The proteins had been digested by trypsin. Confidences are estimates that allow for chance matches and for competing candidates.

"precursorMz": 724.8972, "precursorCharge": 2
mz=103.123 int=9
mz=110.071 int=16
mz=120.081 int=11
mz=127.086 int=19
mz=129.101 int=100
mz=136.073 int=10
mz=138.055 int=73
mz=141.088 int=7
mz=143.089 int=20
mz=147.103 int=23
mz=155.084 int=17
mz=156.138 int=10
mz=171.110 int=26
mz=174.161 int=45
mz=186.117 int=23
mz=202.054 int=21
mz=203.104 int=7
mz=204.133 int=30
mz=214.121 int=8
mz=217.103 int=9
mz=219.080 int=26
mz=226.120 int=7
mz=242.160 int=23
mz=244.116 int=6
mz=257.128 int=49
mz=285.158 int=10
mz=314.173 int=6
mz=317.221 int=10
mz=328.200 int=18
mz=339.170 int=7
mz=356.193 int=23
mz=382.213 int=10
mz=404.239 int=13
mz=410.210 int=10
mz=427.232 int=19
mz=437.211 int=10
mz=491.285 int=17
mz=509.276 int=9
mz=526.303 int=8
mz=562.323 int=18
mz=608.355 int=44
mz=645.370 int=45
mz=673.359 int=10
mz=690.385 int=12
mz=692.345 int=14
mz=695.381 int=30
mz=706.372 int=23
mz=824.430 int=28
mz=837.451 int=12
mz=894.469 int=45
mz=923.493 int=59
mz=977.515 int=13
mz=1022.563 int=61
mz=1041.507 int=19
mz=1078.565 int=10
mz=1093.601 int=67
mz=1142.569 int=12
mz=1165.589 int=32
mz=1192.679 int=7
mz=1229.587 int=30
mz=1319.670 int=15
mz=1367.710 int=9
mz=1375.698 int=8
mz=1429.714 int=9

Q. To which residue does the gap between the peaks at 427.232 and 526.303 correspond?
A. Spacing 99.071 -> valine (V), residue mass 99.068.

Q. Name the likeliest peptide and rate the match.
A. AANVAVVESPGHLGK
How sure: 99%

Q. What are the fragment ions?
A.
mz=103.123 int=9 [?]
mz=110.071 int=16 [immonium H]
mz=120.081 int=11 [?]
mz=127.086 int=19 [?]
mz=129.101 int=100 [?]
mz=136.073 int=10 [?]
mz=138.055 int=73 [?]
mz=141.088 int=7 [?]
mz=143.089 int=20 [?]
mz=147.103 int=23 [?]
mz=155.084 int=17 [?]
mz=156.138 int=10 [?]
mz=171.110 int=26 [?]
mz=174.161 int=45 [?]
mz=186.117 int=23 [?]
mz=202.054 int=21 [?]
mz=203.104 int=7 [?]
mz=204.133 int=30 [y2]
mz=214.121 int=8 [?]
mz=217.103 int=9 [?]
mz=219.080 int=26 [?]
mz=226.120 int=7 [?]
mz=242.160 int=23 [?]
mz=244.116 int=6 [?]
mz=257.128 int=49 [b3]
mz=285.158 int=10 [ANV internal]
mz=314.173 int=6 [?]
mz=317.221 int=10 [y3]
mz=328.200 int=18 [a4]
mz=339.170 int=7 [b4-NH3]
mz=356.193 int=23 [b4]
mz=382.213 int=10 [?]
mz=404.239 int=13 [?]
mz=410.210 int=10 [b5-NH3]
mz=427.232 int=19 [b5]
mz=437.211 int=10 [?]
mz=491.285 int=17 [?]
mz=509.276 int=9 [b6-NH3]
mz=526.303 int=8 [b6]
mz=562.323 int=18 [?]
mz=608.355 int=44 [y6]
mz=645.370 int=45 [?]
mz=673.359 int=10 [?]
mz=690.385 int=12 [?]
mz=692.345 int=14 [?]
mz=695.381 int=30 [y7]
mz=706.372 int=23 [?]
mz=824.430 int=28 [y8]
mz=837.451 int=12 [?]
mz=894.469 int=45 [?]
mz=923.493 int=59 [y9]
mz=977.515 int=13 [b11-H2O]
mz=1022.563 int=61 [y10]
mz=1041.507 int=19 [?]
mz=1078.565 int=10 [?]
mz=1093.601 int=67 [y11]
mz=1142.569 int=12 [?]
mz=1165.589 int=32 [?]
mz=1192.679 int=7 [y12]
mz=1229.587 int=30 [?]
mz=1319.670 int=15 [?]
mz=1367.710 int=9 [?]
mz=1375.698 int=8 [?]
mz=1429.714 int=9 [?]